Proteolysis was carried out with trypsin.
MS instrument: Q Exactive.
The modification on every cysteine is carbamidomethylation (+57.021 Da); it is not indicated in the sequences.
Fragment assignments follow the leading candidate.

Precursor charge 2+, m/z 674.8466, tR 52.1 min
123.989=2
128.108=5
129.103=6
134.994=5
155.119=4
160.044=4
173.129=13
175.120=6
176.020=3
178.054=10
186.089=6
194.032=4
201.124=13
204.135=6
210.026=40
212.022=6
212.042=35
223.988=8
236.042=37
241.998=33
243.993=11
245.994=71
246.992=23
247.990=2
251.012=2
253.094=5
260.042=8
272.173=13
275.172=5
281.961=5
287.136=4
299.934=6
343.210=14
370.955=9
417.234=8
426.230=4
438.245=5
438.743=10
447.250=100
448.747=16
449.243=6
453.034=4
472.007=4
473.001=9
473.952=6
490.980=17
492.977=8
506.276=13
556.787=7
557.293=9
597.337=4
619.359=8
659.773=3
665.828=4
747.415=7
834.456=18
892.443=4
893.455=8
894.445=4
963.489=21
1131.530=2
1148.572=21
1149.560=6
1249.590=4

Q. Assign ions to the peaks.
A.
173.129  a2
175.120  y1
201.124  b2
272.173  y2
343.210  y3
506.276  y4
619.359  y5
747.415  y6
834.456  y7
963.489  y8
1148.572  y10

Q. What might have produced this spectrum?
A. VTGQESQLYAPR, 0.99